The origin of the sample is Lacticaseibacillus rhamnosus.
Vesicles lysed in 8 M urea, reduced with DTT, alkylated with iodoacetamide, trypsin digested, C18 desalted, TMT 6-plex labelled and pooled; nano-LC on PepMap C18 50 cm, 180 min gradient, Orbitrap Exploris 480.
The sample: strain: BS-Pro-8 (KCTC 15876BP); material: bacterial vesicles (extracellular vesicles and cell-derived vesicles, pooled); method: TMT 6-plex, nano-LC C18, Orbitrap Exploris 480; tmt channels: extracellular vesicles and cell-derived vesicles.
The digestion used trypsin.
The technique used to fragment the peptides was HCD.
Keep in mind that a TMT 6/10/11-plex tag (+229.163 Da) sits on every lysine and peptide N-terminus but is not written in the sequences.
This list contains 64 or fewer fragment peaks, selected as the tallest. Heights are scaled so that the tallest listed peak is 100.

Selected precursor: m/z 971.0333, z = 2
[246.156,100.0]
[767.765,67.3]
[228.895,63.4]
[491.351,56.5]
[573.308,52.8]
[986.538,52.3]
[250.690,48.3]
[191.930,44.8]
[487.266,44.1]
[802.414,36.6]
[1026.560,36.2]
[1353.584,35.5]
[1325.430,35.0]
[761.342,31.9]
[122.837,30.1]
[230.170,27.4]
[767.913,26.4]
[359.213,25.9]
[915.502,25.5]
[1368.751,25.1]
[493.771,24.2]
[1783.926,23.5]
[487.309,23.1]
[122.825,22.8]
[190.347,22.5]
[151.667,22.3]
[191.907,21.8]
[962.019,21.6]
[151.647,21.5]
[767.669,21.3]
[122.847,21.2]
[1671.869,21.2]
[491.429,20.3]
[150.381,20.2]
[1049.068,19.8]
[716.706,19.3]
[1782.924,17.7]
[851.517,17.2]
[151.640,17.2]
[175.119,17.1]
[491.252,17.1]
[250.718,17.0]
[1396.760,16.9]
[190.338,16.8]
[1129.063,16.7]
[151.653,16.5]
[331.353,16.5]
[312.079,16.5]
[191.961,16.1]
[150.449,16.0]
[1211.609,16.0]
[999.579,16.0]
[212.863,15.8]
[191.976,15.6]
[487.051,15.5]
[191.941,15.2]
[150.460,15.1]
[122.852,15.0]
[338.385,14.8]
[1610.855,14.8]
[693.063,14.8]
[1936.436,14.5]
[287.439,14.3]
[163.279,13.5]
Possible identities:
1) EVDTQIAPQ[Deamidated]LAAIDAR 0.90
Formula: C81[13C]4H142N21[15N]O29 | Monoisotopic mass: 1940.0418 Da | Mass error: +5.3 ppm | Backbone bonds with an ion: 8 of 15 | Order not shown by the fragments: V2-D3, T4-Q5, P8-A11, A12-D14
Peak annotations:
m/z 175.119: y1
m/z 230.170: intact tag
m/z 246.156: y2
m/z 359.213: b1
m/z 573.308: b3
m/z 802.414: b5
m/z 915.502: b6
m/z 962.019: precursor-18^2
m/z 986.538: b7
m/z 1026.560: y10
m/z 1368.751: y13
m/z 1396.760: b11